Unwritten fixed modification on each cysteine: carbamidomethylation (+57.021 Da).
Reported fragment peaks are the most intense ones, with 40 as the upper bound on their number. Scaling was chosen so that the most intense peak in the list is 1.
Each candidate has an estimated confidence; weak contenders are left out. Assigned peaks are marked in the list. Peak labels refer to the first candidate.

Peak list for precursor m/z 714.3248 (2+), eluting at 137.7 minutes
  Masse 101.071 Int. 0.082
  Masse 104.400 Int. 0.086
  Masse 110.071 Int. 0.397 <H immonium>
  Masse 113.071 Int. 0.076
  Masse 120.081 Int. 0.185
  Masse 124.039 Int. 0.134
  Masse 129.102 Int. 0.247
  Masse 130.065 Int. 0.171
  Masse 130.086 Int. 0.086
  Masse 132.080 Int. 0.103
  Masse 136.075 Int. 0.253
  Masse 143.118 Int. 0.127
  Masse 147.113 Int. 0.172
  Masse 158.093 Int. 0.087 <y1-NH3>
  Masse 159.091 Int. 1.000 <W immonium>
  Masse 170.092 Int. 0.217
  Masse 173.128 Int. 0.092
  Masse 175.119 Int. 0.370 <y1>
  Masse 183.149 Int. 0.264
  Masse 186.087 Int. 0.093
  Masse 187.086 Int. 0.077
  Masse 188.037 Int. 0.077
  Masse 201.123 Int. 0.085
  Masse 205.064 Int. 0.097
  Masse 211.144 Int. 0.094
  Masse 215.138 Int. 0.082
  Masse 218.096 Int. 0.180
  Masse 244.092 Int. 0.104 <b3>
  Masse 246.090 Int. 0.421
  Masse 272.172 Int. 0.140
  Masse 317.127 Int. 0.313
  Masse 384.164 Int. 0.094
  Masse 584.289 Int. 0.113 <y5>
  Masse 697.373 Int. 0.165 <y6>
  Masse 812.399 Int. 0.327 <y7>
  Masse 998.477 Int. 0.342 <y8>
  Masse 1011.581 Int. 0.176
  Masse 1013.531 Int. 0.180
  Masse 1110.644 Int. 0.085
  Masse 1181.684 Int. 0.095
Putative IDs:
1. GDAWWDLNTGHR	very strong
Modified residues: none | Molecular formula: C63H86N20O19 | Calculated monoisotopic mass: 1426.6378 Da | Mass error: -1.9 ppm | Intensity explained: 39% | Order taken from the database: G1-A3, N8-H11

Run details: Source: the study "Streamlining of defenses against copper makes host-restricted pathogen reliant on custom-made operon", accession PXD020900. Species: Bordetella bronchiseptica. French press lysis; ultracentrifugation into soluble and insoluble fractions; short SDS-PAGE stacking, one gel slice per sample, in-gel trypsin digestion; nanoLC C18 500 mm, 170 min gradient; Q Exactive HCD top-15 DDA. Conditions of this sample: material: cells; medium: Stainer-Scholte medium. Digestion of the proteins employed trypsin. Data acquired on Q Exactive.